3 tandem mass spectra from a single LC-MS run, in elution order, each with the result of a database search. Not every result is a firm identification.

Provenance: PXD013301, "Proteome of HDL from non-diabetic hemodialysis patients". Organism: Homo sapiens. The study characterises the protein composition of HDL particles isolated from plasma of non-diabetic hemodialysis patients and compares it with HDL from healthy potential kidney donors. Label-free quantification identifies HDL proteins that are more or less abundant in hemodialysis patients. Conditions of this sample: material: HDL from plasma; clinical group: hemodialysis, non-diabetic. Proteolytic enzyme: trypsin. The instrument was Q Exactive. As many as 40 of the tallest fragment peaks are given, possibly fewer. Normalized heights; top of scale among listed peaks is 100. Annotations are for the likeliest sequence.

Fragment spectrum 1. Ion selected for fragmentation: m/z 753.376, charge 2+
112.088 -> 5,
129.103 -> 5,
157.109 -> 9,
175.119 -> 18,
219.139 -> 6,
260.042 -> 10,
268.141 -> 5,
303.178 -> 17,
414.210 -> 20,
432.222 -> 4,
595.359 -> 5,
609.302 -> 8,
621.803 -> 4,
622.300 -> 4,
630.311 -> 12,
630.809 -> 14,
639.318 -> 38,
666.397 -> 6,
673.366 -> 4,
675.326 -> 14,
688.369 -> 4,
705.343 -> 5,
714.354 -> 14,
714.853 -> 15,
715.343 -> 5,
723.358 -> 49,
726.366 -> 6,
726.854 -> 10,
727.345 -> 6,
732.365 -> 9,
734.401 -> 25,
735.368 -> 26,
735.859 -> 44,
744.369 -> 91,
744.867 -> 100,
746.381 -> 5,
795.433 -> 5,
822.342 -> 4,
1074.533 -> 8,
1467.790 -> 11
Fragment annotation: 744.867 (precursor-NH3 2+), 744.369 (precursor-H2O 2+), 639.318 (y11 2+), 414.210 (y4-H2O), 175.119 (y1), 303.178 (y3), 630.809 (b11 2+), 630.311 (y11-H2O 2+), 157.109 (y1-H2O), 1074.533 (b9), 666.397 (b6), 112.088 (imm R-NH3), 595.359 (b5), 822.342 (y7-H2O), 622.300 (b11-NH3 2+), 673.366 (y6), 621.803 (b11-H2O 2+), 432.222 (y4)
Proposed sequence: VEPLRAELQEGAR, carrying a potassium ion in place of a proton (+37.956 Da) at an undetermined site, 90%

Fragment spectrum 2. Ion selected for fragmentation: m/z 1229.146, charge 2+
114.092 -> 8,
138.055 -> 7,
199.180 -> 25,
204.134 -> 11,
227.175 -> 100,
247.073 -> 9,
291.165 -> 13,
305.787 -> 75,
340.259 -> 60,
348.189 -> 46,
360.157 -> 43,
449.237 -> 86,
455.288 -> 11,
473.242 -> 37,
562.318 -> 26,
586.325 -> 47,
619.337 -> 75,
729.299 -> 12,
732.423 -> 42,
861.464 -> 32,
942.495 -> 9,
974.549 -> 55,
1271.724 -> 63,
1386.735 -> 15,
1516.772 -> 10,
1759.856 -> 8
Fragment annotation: none
Proposed sequence: no confident match

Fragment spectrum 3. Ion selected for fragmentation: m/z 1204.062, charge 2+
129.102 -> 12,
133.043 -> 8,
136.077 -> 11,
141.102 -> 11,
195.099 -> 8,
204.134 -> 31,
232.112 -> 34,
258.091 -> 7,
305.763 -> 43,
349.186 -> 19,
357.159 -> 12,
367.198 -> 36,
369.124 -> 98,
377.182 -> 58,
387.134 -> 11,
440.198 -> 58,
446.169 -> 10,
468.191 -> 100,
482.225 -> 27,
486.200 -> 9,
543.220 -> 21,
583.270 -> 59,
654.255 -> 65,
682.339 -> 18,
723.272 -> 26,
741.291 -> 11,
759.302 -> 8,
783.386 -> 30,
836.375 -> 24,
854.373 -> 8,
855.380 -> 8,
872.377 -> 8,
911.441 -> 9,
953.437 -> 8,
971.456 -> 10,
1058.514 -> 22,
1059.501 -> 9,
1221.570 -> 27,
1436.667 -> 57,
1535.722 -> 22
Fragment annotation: 468.191 (b4-H2O), 369.124 (b3-H2O), 654.255 (b5-H2O), 583.270 (y5), 377.182 (internal FQT), 1436.667 (y12), 367.198 (y3), 204.134 (y2), 783.386 (y7), 482.225 (y4), 1221.570 (y10), 1058.514 (y9), 1535.722 (y13), 543.220 (internal PC[+57.0215]VE[+57.0215]), 349.186 (y3-H2O), 682.339 (y6), 357.159 (internal PC[+57.0215]V), 129.102 (y1-H2O), 741.291 (b6-H2O), 387.134 (b3), 136.077 (imm Y), 446.169 (internal C[+57.0215]VE[+57.0215]), 971.456 (b8), 911.441 (y8), 486.200 (b4), 133.043 (imm C(cam)), 872.377 (b7), 855.380 (b7-H2O 13C), 953.437 (b8-H2O), 854.373 (b7-H2O), 759.302 (b6), 258.091 (internal PC[+57.0215])
Proposed sequence: EPC[+57.0215]VE[+57.0215]SLVSQYFQTVTDYGK, 75%; else something unlisted, 25%